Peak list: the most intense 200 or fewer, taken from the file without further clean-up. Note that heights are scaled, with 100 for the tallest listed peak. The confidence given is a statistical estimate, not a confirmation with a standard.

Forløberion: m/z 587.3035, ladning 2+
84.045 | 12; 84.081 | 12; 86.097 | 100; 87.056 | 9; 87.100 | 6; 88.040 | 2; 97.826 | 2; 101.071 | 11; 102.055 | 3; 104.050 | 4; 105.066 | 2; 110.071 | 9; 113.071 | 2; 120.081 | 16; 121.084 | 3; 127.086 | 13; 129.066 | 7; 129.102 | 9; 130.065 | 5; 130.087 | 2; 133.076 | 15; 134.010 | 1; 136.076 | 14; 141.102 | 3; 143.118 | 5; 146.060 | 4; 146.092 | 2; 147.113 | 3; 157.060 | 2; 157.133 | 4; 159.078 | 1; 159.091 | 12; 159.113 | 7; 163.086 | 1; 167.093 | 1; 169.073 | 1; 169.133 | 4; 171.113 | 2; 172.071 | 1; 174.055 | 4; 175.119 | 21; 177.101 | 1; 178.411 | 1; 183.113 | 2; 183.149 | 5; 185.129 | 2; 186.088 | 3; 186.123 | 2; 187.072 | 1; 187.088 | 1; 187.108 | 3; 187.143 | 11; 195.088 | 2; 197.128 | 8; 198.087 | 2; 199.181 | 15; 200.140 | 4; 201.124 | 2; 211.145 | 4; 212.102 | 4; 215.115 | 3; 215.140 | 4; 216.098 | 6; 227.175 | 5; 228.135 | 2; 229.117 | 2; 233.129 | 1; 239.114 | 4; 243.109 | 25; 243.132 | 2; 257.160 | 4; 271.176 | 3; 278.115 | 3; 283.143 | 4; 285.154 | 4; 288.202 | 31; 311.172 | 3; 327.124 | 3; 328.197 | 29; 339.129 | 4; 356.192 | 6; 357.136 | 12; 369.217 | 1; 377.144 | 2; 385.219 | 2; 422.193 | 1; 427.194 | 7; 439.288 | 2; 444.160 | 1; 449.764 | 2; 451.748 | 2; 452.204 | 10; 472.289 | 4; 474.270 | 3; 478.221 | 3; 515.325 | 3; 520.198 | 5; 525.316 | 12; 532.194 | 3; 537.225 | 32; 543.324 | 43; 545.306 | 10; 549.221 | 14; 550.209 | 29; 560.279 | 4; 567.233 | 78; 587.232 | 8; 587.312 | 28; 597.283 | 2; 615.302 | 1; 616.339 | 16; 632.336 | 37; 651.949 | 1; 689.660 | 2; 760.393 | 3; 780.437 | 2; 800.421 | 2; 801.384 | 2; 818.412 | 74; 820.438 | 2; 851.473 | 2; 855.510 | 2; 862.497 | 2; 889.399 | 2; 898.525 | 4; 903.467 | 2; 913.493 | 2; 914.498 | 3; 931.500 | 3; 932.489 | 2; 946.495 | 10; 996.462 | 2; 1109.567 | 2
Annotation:
* 175.119 = y1 +R
* 288.202 = y2 +L
* 474.270 = y4 +AD
* 545.306 = y5 +A
* 632.336 = y6 +S
* 818.412 = y7 +W
* 931.500 = y8 +I
* 129.066 = b2 +AG
* 186.088 = b3 +G
* 243.109 = b4 +G
* 356.192 = b5 +I
* 271.176 = y2-NH3
* 385.219 = y3-H2O
* 615.302 = y6-NH3
* 801.384 = y7-NH3
* 913.493 = y8-H2O
* 101.071 = a2
* 215.115 = a4
* 328.197 = a5
* 172.071 = int(GGG)
* 228.135 = int(GGI)
* 285.154 = int(GGGI)
* 86.097 = immonium L/I
* 88.040 = immonium D
* 159.091 = immonium W
* 87.100 = immonium L/I isotope
Top hit: AGGGIWSAADLR [very strong, 99%]
Modified residues: none; Molecular formula: C51H80N16O16; Monoisotopic mass: 1172.5938 Da; Error: -1.2 ppm; Matched intensity: 38%; Measured neutral mass: 1172.592 Da

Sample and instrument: Sample from Pseudomonas aeruginosa BWHPSA046. Target proteins of the cyclophostin/cyclipostin analog inhibitor probe CyC32yne were captured from a total lysate of Pseudomonas aeruginosa PAO1 by click-chemistry activity-based protein profiling. Probe-treated lysate was compared with a DMSO control lysate by label-free proteomics. The sample: strain: PAO1; material: total cell lysate; extract: streptavidin enrichment of desthiobiotin-clicked proteins. Cleaved with trypsin. The peptides were measured on Q Exactive Plus. Fragment peaks have been charge-reduced to 1+ wherever their charge could be determined.